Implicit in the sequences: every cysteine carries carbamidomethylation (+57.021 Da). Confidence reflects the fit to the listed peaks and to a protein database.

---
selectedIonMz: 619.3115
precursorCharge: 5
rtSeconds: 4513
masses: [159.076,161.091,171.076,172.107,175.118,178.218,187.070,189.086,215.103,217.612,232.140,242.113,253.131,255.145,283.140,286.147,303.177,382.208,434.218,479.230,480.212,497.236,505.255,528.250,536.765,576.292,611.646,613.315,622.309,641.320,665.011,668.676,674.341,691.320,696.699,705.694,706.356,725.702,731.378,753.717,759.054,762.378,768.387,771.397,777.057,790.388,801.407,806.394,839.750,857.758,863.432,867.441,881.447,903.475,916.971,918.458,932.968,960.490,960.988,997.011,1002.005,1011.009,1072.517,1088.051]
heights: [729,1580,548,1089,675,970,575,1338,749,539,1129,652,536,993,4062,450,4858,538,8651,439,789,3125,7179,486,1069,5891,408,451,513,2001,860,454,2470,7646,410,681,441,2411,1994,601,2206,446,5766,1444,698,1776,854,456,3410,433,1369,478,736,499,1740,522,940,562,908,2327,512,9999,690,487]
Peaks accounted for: y1 +R (175.118), y2 +G (232.140), y3 +A (303.177), y4 +M (434.218), y4(2+) (217.612), y5 +A (505.255), y5(2+) (253.131), y6 +A (576.292), y7 +D (691.320), y8 +V (790.388), y11 +PGQ (1072.517), y11(2+) (536.765), b2 +TS (189.086), b9(2+) (479.230), b14(2+) (771.397), b16(2+) +WH (932.968), b16(3+) (622.309), b17(3+) +G (641.320), b18(2+) +V (1011.009), b18(3+) (674.341), b20(2+) +PG (1088.051), b20(3+) (725.702), b21(3+) +Q (768.387), b22(3+) +V (801.407), b23(3+) +D (839.750), b24(3+) +A (863.432), y3-17 (286.147), y11-17(2+) (528.250), b2-18 (171.076), b3-18 (242.113), b18-18(2+) (1002.005), a2 (161.091), internal SA (159.076), internal DA (187.070), internal VD (215.103), internal PGQ (283.140), internal VPGQ (382.208), internal PGQVD (497.236)
Rank 1: TSAGMRQPQLISRDWHGVPGQVDAAMAGR
Certainty: 99%
Close rivals: none found
Calculated mass: 3091.5192 Da
Mass error: +0.6 ppm
Intensity explained: 80%
Bond coverage: 15 of 28
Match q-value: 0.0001
Observed mass: 3091.521 Da
Residues the ladder does not order: T1-S2, A3-Q9, L10-D14, W15-H16, P19-G20

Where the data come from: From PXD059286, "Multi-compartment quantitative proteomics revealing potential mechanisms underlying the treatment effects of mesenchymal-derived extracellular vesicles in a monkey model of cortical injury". The sample was taken from Macaca mulatta. Sample details: material: depleted plasma; health: cortical injury of primary motor cortex; time: 14 days after injury (before second infusion). Protease used: trypsin. Acquisition: HCD on Orbitrap Fusion Lumos.